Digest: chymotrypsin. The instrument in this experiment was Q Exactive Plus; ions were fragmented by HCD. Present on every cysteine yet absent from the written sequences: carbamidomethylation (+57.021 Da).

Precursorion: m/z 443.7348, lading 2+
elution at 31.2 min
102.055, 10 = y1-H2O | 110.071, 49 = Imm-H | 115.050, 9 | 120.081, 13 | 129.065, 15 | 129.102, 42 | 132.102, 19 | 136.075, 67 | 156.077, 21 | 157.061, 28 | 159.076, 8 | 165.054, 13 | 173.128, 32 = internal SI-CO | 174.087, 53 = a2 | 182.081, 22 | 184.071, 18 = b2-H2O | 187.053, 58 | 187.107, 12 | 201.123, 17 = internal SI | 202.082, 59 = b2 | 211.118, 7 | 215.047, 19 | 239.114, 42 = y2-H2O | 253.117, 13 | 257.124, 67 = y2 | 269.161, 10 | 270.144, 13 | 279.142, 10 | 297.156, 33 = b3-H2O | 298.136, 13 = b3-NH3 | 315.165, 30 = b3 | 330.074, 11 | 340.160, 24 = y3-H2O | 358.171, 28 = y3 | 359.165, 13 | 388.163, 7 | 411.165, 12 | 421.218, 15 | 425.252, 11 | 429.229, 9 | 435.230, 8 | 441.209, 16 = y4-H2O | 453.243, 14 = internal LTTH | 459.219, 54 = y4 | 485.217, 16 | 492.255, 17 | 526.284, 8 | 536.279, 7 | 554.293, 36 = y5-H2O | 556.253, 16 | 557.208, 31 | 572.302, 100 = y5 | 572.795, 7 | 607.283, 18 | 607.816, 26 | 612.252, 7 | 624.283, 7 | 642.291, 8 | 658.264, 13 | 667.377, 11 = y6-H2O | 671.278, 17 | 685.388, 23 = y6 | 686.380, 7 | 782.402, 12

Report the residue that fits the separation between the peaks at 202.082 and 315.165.
The spacing of 113.083 matches leucine or isoleucine (L/I), whose residue mass is 113.084.

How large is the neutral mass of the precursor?
Taking the proton mass 1.00728 off the m/z and then multiplying by 2 gives 885.455 Da.

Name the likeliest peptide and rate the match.
NSILTTHT (almost certain, 99%)

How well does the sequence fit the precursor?
m/z calculated: 443.7351. Resulting error: -0.6 ppm.